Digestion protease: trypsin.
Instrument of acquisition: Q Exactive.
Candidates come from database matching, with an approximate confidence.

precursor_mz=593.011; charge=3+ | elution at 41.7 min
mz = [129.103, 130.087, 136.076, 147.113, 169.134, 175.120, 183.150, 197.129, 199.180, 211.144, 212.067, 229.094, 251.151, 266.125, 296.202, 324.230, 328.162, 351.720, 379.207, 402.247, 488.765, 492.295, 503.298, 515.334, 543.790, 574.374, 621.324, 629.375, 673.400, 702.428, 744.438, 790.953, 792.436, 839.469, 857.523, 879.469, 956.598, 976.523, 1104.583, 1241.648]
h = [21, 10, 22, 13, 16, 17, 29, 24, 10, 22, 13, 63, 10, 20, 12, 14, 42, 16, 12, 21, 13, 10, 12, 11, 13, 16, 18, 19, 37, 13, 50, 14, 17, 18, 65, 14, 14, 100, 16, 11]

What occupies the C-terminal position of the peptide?
Arginine (R).

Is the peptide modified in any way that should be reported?
Negative.

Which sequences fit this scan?
1. VPLLIHQPSYNLLNR: high, 99%

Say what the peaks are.
175.120 y1; 402.247 y3; 515.334 y4; 629.375 y5; 792.436 y6; 879.469 y7; 976.523 y8; 488.765 y8++; 1104.583 y9; 1241.648 y10; 621.324 y10++; 790.953 y13++; 197.129 b2; 543.790 y9-H2O++; 169.134 a2; 183.150 int(PL-CO); 211.144 int(PL); 251.151 int(IH); 266.125 int(HQ); 324.230 int(PLL); 379.207 int(IHQ); 492.295 int(LIHQ); 574.374 int(PLLIH); 702.428 int(PLLIHQ); 136.076 imm(Y)

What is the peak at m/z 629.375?
m/z 629.375 = y5; the last 5 residues (NLLNR), charge 1+.

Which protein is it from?
L-glyceraldehyde 3-phosphate reductase (DPR02_28835, A0AAQ0FBS6, Burkholderia cepacia), residues 188 to 202; the same sequence is also encoded elsewhere (other genes: 8).